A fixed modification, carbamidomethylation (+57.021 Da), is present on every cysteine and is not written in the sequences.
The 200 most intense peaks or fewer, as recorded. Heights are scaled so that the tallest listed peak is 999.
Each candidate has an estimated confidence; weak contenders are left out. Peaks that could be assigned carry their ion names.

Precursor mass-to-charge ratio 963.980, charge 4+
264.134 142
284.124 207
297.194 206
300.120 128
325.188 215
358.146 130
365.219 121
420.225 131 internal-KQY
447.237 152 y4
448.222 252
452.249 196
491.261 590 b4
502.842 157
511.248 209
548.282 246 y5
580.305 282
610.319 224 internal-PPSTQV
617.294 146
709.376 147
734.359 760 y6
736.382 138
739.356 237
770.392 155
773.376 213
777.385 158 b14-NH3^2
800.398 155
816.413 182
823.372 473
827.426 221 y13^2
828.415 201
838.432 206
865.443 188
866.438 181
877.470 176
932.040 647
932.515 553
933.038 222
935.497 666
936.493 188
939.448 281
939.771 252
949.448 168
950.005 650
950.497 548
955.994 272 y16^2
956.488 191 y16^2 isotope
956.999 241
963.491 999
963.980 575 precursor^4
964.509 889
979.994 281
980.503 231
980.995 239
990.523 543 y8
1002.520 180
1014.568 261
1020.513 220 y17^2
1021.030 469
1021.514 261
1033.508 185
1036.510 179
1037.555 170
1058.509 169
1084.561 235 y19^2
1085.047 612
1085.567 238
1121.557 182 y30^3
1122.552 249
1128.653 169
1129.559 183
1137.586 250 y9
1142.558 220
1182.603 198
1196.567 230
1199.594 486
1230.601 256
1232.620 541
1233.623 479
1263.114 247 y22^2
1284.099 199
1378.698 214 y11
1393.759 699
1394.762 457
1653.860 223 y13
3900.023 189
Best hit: AKQYPPSTQVEVQNDGAESAVFQQLFQKWTASNR (confidence 90%)
Modifications: none; Formula: C170H258N48O55; Bonds covered: 12 of 33; Species: Homo sapiens

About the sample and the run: Organism of origin: Homo sapiens. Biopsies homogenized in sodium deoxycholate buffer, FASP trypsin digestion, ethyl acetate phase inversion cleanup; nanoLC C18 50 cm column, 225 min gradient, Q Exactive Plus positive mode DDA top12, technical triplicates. The sample: material: colon mucosa biopsy (sigmoid); clinical group: ulcerative colitis (non-inflamed tissue); method: nanoLC C18, Q Exactive Plus, positive DDA, label-free. The peptides result from digestion with trypsin. Fragmentation | HCD.